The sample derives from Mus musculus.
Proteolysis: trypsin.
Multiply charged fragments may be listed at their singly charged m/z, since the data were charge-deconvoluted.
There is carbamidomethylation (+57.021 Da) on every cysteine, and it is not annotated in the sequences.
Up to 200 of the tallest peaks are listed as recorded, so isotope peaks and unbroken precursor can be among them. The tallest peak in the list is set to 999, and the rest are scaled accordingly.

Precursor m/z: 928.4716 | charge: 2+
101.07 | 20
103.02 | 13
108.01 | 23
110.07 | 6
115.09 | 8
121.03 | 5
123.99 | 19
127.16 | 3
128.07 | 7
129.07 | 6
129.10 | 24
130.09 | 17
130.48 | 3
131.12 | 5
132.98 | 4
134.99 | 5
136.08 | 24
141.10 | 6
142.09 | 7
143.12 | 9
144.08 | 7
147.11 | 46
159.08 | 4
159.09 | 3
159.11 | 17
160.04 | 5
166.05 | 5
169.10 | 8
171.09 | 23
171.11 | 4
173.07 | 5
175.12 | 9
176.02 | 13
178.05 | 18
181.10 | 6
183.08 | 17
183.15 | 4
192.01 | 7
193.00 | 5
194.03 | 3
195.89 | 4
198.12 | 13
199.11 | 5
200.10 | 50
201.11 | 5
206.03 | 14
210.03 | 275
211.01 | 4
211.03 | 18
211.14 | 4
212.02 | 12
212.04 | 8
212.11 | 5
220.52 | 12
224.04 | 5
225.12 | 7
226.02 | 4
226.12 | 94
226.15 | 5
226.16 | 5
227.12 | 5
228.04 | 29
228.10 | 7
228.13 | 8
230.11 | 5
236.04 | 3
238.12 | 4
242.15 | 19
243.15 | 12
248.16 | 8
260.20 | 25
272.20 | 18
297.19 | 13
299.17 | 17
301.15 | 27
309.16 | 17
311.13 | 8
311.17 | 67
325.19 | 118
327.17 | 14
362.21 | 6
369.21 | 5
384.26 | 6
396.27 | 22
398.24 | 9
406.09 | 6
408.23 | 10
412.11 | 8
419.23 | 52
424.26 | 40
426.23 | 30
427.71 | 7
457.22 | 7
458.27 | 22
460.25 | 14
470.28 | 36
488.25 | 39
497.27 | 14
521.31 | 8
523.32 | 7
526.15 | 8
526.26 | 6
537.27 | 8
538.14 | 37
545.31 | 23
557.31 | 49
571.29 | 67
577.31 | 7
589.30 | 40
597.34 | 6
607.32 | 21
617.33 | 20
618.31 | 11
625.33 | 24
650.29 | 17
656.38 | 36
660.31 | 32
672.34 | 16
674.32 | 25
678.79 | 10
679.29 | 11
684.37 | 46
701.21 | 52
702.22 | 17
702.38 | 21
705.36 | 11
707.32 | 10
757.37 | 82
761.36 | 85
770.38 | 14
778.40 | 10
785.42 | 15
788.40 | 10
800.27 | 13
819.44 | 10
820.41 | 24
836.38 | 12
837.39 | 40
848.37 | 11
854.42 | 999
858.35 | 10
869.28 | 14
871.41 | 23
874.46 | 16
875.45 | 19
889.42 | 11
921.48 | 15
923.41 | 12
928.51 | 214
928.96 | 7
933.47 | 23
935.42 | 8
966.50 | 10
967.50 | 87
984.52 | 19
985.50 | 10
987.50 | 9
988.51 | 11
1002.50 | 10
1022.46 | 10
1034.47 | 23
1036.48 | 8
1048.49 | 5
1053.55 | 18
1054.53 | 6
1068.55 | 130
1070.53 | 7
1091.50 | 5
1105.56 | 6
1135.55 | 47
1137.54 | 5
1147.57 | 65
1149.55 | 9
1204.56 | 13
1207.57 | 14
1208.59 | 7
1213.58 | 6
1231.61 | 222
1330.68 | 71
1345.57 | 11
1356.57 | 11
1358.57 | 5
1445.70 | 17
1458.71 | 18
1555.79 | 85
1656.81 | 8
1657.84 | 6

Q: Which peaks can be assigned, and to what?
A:
660.31,y5
757.37,y6 +P
854.42,y7 +P
967.50,y8 +I
1068.55,y9 +T
1231.61,y10 +Y
1330.68,y11 +V
1555.79,y13 +PQ
778.40,y13++
200.10,b2 +AQ
301.15,b3 +T
526.26,b5 +PQ
625.33,b6 +V
788.40,b7 +Y
837.39,y7-NH3
820.41,y14-NH3++
183.08,b2-NH3
607.32,b6-H2O
770.38,b7-H2O
984.52,b9-H2O
985.50,b9-NH3
597.34,a6
181.10,internal TP-H2O
183.15,internal IP-CO
198.12,internal PQ-CO
199.11,internal TP
211.14,internal IP
212.11,internal QT-H2O
226.12,internal PQ
228.13,internal QV
230.11,internal QT
309.16,internal QTP-H2O
325.19,internal PQV
327.17,internal QTP
426.23,internal TPQV
488.25,internal PQVY
577.31,internal PPPRE
589.30,internal PQVYT
101.07,immonium Q
136.08,immonium Y
201.11,b2 isotope
227.12,internal PQ isotope

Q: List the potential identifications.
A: AQTPQVYTIPPPREQM [99%]

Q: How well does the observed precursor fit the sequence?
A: With a calculated m/z of 928.4722, the error comes to -0.6 ppm.